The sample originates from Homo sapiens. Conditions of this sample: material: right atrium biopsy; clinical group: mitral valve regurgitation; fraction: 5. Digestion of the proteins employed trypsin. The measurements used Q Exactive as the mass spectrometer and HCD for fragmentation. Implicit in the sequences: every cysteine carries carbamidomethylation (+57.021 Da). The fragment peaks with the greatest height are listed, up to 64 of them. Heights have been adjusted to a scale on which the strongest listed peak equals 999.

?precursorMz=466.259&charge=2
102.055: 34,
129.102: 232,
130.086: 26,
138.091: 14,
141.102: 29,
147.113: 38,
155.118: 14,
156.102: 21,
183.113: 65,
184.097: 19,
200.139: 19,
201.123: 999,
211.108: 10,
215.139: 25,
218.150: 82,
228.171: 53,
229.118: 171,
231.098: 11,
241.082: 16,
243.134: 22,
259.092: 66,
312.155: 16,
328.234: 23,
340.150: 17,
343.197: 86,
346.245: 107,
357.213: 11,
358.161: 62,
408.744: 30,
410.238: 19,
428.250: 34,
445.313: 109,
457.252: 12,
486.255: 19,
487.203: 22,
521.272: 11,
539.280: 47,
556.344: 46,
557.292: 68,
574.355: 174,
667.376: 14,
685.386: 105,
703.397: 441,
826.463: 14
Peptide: DLEEVKAK (confident, 99%)
Modified residues: none | Molecular formula: C40H70N10O15 | Protein's organism: Homo sapiens | Measured neutral mass: 930.503 Da | Order taken from the database: none
Fragment ions:
- Imm-E, 102.055
- y1-H2O, 129.102
- y1-NH3, 130.086
- y1, 147.113
- y2-H2O, 200.139
- a2, 201.123
- b2-H2O, 211.108
- internal LE-CO, 215.139
- y2, 218.150
- internal VK, 228.171
- b2, 229.118
- internal EE-CO, 231.098
- internal EE-H2O, 241.082
- internal LE, 243.134
- internal EE, 259.092
- y3-H2O, 328.234
- b3-H2O, 340.150
- y6-H2O^2+, 343.197
- y3, 346.245
- internal EVK, 357.213
- b3, 358.161
- y7^2+, 408.744
- internal EVKA, 428.250
- y4, 445.313
- p-H2O^2+, 457.252
- internal EEVK, 486.255
- b4, 487.203
- y5-H2O, 556.344
- y5, 574.355
- y6-H2O, 685.386
- y6, 703.397